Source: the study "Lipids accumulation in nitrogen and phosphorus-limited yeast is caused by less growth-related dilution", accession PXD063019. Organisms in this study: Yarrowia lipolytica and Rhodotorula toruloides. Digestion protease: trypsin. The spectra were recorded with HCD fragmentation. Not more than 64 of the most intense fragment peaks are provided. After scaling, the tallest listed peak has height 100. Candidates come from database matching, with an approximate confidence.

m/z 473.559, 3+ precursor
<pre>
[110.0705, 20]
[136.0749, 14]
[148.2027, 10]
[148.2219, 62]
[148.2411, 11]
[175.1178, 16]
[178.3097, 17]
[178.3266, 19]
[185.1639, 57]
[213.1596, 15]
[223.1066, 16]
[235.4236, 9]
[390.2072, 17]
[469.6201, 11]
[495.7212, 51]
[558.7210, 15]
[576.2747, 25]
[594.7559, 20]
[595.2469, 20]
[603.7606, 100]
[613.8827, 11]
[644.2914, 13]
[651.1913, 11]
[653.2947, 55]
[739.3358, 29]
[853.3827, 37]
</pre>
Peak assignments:
- 175.1178: y1
- 390.2072: y4
- 576.2747: y6
- 739.3358: y7
- 853.3827: y8
- 495.7212: y9 2+
- 603.7606: y11 2+
- 653.2947: y12 2+
- 213.1596: b2
- 594.7559: y11-H2O 2+
- 595.2469: y11-NH3 2+
- 644.2914: y12-H2O 2+
- 185.1639: a2
- 110.0705: immonium H
- 136.0749: immonium Y
Best candidate: IVTDHNYGEGSAR
Conf.: 0.99
Bonds covered: 8 of 12; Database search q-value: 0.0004; Cleavage: one end was not made by the enzyme; Order not shown by the fragments: T3-D4, G8-E9, G10-A12